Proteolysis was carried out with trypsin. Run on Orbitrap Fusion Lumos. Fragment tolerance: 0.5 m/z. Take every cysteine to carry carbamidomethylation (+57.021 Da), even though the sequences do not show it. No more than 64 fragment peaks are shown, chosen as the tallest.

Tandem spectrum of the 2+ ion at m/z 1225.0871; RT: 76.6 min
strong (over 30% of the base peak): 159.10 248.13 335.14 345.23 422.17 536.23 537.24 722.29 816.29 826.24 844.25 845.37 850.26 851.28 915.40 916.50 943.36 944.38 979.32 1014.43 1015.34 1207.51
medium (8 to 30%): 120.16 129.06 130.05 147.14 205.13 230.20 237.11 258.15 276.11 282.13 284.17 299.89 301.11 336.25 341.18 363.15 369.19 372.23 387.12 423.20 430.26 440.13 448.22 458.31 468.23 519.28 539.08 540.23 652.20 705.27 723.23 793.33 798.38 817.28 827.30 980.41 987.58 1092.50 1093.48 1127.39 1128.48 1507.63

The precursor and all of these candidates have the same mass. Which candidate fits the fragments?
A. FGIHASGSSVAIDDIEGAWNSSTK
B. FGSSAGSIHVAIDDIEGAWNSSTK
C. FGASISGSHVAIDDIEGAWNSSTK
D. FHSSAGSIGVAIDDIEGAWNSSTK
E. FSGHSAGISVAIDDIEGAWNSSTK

Which one? C, FGASISGSHVAIDDIEGAWNSSTK. Matching the b and y ions to the spectrum gives 16 for A, 16 for B, 21 for C, 16 for D and 15 for E.

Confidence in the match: very high
Annotation:
  147.14 y1
  335.14 y3
  422.17 y4
  536.23 y5
  722.29 y6
  793.33 y7
  850.26 y8
  979.32 y9
  1092.50 y10
  1207.51 y11
  987.58 y19²⁺
  205.13 b2
  276.11 b3
  363.15 b4
  844.25 b9
  943.36 b10
  1014.43 b11
  1127.39 b12
  129.06 y1-H2O
  519.28 y5-NH3
  705.27 y6-NH3
  258.15 b3-H2O
  458.31 b5-H2O
  826.24 b9-H2O
  448.22 a5
  248.13 y2 or a3
  915.40 y17²⁺ or a10
  159.10 immonium W
  423.20 y4+i
  537.24 y5+i
  723.23 y6+i
  827.30 b9-H2O+i
  845.37 b9+i
  851.28 y8+i
  980.41 y9+i
  1015.34 b11+i